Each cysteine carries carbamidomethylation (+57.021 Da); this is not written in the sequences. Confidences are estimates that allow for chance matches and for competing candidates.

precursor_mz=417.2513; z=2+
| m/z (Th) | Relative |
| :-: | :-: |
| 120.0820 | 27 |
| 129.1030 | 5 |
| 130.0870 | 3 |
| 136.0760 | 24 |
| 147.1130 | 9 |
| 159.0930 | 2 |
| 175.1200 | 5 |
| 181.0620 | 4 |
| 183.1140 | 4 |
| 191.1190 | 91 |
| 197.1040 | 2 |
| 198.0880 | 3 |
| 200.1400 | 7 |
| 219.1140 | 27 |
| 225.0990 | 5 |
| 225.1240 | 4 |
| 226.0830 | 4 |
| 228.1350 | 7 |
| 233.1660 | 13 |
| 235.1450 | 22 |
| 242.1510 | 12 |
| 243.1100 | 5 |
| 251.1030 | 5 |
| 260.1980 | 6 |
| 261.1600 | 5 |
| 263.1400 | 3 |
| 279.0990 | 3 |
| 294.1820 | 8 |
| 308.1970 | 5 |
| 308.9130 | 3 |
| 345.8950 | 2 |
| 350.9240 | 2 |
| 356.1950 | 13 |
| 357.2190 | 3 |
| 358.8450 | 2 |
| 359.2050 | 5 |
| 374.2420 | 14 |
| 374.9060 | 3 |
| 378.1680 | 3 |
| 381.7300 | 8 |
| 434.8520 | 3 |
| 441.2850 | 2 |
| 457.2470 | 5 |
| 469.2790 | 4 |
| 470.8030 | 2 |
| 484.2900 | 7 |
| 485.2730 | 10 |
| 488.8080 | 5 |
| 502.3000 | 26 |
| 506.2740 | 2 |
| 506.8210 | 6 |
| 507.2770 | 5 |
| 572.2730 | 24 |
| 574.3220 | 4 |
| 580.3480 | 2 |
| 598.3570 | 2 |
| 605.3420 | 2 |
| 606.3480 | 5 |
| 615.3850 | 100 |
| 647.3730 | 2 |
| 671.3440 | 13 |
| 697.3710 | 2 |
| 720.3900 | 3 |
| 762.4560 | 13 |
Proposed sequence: AFLQNLK
Confidence in the match: firm
Lower-ranked matches: none found
Elemental formula: C39H64N10O10
Calculated monoisotopic mass: 832.4807 Da
Explained intensity: 67%
Cleavages seen: 6 of 6
Protein: cystathionine gamma-lyase (AM593_02859, A0A3L5TR45)
Species: Mytilus galloprovincialis
Measured neutral mass: 832.488 Da
Fragment annotation: y1 = 147.1130, y2 = 260.1980, y3 = 374.2420, y4 = 502.3000, y5 = 615.3850, y5++ = 308.1970, y6 = 762.4560, y6++ = 381.7300, b2 = 219.1140, y1-H2O = 129.1030, y1-NH3 = 130.0870, y3-NH3 = 357.2190, y4-H2O = 484.2900, y4-NH3 = 485.2730, y5-NH3 = 598.3570, a2 = 191.1190, internal NL-CO = 200.1400, internal NL = 228.1350, internal FL-CO = 233.1660, internal LQ = 242.1510, internal QN = 243.1100, internal FL = 261.1600, internal LQN = 356.1950, internal LQNL = 469.2790, imm F = 120.0820

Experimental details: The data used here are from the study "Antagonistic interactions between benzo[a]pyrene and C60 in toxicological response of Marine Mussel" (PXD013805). organism=Mytilus galloprovincialis. Sample conditions: material: digestive gland. For digestion, trypsin was used. Mass spectrometer: LTQ Orbitrap Velos.